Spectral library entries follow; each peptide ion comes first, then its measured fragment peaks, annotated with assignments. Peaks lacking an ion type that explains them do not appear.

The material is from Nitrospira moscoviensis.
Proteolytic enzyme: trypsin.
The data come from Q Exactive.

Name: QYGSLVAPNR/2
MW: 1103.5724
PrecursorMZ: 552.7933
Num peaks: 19
84.0446 169 immonium Q-NH3
86.0966 874 immonium L/I
101.0709 252 a1
112.0867 132 immonium R-NH3
136.0751 273 immonium Y
175.1182 761 y1
264.1330 431 a2
274.1173 277 b2-H2O
275.1004 299 b2-NH3
369.1862 311 y3-NH3
386.2127 527 y3
419.1519 226 b4-NH3
440.2234 135 y4-NH3
457.2492 999 y4
543.7855 443 precursor-H2O(2+)
556.3176 856 y5
669.4021 267 y6
756.4336 153 y7
813.4523 918 y8
Match confidence: almost certain